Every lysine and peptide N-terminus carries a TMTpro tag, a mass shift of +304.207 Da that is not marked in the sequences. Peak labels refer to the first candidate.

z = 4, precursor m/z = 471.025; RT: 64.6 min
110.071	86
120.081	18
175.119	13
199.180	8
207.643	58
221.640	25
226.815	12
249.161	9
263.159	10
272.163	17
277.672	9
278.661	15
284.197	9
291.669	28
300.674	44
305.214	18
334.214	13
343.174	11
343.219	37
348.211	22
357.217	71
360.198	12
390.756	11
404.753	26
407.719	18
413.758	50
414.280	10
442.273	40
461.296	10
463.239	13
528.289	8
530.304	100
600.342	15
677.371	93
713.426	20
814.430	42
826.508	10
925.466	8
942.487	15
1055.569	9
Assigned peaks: [(175.12, "y1"), (360.20, "y3"), (530.30, "y5"), (677.37, "y6"), (814.43, "y7"), (407.72, "y7^2"), (942.49, "y8"), (1055.57, "y9"), (528.29, "y9^2"), (442.27, "b1"), (221.64, "b1^2"), (272.16, "b2^2"), (600.34, "b3"), (300.67, "b3^2"), (713.43, "b4"), (357.22, "b4^2"), (826.51, "b5"), (413.76, "b5^2"), (343.17, "y3-NH3"), (925.47, "y8-NH3"), (463.24, "y8-NH3^2"), (263.16, "b2-H2O^2"), (291.67, "b3-H2O^2"), (348.21, "b4-H2O^2"), (404.75, "b5-H2O^2"), (461.30, "b6-H2O^2"), (414.28, "a1"), (284.20, "internal GLL"), (110.07, "immonium H"), (120.08, "immonium F"), (305.21, "intact tag")]
Best hit: HTGLLLQHFGINAR
Match confidence: secure
Modified residues: only the fixed ones; Molecular formula: C79[13C]7H138N24[15N]2O21; Matched intensity: 83%; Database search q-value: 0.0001; Order not shown by the fragments: G10-I11, N12-A13

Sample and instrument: Digestion of the proteins employed trypsin. The spectra were recorded on Orbitrap Fusion Lumos.